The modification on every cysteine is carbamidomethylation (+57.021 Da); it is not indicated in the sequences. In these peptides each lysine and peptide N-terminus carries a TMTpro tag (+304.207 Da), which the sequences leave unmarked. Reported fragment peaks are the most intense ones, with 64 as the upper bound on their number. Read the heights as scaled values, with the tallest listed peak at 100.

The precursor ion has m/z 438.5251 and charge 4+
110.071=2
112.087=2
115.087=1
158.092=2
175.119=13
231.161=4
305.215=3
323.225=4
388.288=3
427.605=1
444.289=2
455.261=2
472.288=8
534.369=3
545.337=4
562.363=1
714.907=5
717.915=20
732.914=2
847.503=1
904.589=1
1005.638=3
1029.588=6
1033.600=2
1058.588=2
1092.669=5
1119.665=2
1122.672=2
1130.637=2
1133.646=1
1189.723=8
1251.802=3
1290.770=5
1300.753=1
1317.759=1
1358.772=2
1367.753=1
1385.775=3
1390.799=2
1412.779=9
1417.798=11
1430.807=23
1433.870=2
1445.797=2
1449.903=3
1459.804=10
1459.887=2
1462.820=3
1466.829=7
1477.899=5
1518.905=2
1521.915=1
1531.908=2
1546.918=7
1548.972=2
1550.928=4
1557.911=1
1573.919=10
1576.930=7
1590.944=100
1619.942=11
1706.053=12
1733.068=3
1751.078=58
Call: RTPSTKPTVR (prob. 0.99)
Formula: C64[13C]14H137N19[15N]4O21 | Monoisotopic mass: 1750.0710 Da | Precursor error: +0.1 ppm | Explained intensity: 31% | Bonds covered: 8 of 9 | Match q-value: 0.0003 | Neutral mass: 1750.071 Da | Residues whose order the peaks leave open: P7-T8
Explained peaks:
175.12	y1 +R
472.29	y4 +PTV
904.59	y5 +K
1005.64	y6 +T
1092.67	y7 +S
1189.72	y8 +P
1290.77	y9 +T
231.16	b1^2 +R
562.36	b2 +T
847.50	b5 +PST
1477.90	b8 +KPT
158.09	y1-NH3
455.26	y4-NH3
444.29	y5-NH3^2
545.34	b2-NH3
1459.89	b8-H2O
534.37	a2
1449.90	a8
1751.08	parent
112.09	imm. R-NH3
305.22	intact tag

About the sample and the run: The specimen is from Rattus norvegicus. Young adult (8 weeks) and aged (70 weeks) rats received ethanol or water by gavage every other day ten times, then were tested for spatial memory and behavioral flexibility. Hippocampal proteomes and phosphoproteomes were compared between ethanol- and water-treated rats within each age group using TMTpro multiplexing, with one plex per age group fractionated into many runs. Sample details: material: hippocampus; time: aged (70 weeks old at start); tmt mix: ethanol gavage and water gavage rats; fraction: 13. Digestion enzyme: trypsin. What were the spectra measured on? Q Exactive HF.